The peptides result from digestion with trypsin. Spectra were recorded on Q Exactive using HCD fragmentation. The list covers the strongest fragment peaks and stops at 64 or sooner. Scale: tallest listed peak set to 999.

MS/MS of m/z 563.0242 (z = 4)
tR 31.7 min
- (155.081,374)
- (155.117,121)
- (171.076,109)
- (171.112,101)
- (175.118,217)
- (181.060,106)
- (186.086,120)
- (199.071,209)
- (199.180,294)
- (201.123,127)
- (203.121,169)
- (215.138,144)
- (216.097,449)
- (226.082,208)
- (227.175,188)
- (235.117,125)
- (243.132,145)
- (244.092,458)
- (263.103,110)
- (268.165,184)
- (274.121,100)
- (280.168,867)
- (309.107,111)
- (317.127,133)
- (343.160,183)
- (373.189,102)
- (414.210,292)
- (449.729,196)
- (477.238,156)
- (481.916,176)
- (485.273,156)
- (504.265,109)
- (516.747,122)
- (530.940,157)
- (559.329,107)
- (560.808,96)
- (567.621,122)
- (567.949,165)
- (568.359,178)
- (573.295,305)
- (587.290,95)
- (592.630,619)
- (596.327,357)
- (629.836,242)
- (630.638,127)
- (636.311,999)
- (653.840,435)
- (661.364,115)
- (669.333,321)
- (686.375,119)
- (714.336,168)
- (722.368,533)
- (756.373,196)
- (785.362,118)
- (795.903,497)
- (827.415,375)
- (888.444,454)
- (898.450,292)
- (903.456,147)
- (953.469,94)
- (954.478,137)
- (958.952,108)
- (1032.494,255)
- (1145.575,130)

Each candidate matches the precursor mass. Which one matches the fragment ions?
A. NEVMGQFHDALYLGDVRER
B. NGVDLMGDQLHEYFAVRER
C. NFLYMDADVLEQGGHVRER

Option: A; peptide: NEVMGQFHDALYLGDVRER. Matched fragment ions of the b and y series: 17 for A, 3 for B and 3 for C.

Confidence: very strong
Annotated peaks:
636.311 y16^3
280.168 y4^2
592.630 y15^3
722.368 y12^2
795.903 y13^2
244.092 b2
888.444 y15^2
216.097 a2
653.840 y11^2
596.327 y10^2
669.333 y17^3
175.118 y1
226.082 b2-18
343.160 b3
481.916 y12^3
530.940 y13^3
317.127 int. MGQ
186.086 int. GQ
504.265 y8^2
559.329 y4
171.112 int. LG
560.808 y9^2